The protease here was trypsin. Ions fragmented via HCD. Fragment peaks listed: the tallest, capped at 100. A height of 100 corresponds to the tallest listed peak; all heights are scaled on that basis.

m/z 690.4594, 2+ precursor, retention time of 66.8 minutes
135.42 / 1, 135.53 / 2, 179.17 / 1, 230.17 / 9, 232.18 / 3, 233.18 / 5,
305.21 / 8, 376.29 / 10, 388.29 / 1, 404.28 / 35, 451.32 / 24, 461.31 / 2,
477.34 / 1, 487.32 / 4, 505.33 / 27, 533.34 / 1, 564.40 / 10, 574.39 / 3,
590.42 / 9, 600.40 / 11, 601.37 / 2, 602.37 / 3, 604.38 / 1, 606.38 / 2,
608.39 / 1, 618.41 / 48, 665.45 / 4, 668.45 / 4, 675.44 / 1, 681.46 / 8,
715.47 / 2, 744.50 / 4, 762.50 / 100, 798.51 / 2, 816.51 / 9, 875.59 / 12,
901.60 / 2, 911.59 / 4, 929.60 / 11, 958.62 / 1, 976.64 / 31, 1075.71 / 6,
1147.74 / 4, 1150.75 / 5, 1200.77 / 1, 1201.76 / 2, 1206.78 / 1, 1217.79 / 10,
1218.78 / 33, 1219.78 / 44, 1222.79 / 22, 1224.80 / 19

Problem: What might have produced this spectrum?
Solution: (tmtpro)-VTLPTIK(tmtpro) [secure, 99%]

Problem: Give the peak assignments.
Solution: 762.50 y4, 618.41 b3, 404.28 b1, 976.64 y6, 505.33 b2, 451.32 y1, 875.59 y5, 929.60 b6, 600.40 b3-H2O, 376.29 a1, 564.40 y2, 816.51 b5, 590.42 a3, 305.21 whole tag, 681.46 parent-H2O²⁺, 911.59 b6-H2O, 665.45 y3, 487.32 b2-H2O, 744.50 y4-H2O, 901.60 a6, 798.51 b5-H2O, 715.47 b4, 958.62 y6-H2O, 477.34 a2

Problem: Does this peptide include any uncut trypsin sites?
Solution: None.

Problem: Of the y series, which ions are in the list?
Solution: y1, y2, y3, y4, y5 and y6.